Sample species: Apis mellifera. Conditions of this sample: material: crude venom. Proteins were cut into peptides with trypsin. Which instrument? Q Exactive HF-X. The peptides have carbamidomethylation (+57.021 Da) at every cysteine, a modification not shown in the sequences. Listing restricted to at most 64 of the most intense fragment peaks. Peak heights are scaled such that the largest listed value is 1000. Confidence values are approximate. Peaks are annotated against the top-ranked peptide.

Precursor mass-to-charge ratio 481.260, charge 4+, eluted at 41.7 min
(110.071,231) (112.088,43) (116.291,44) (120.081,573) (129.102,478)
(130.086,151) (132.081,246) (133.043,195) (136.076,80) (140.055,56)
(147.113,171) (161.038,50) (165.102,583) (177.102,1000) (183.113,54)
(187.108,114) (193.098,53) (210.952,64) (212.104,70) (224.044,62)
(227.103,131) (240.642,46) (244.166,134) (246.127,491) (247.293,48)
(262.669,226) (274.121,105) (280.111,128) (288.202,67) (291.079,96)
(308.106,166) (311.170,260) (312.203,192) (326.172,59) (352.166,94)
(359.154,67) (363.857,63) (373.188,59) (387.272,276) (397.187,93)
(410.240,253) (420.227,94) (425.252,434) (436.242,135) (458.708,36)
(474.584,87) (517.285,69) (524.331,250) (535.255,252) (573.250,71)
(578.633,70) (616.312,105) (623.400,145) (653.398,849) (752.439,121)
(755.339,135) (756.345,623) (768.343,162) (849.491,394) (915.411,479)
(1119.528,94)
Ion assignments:
Imm-H: 110.07
Imm-R-NH3: 112.09
a_1: 133.04
a_2: 246.13
y_4++: 262.67
b_2: 274.12
y_2: 288.20
y_5++: 312.20
int VPE: 326.17
int KDD: 359.15
b_3: 373.19
y_3: 387.27
y_7++: 425.25
y_11+++: 436.24
y_12+++: 474.58
y_13+++: 517.29
y_4: 524.33
b_5: 616.31
y_5: 623.40
y_6: 752.44
y_7: 849.49
What it could be:
1. CIVKDDKDVPEVHVIR [99%]
Modifications: only the fixed ones
Formula: C83H140N24O26S
Monoisotopic mass: 1921.0091 Da
Backbone bonds with an ion: 10 of 15
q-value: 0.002
Protein match: Uncharacterized protein LOC100577054 isoform X1 (LOC100577054, A0A7M7L6C1)
Protein positions: 19-34
Stretches of unproven order: C1-I2, D6-V9, I15-R16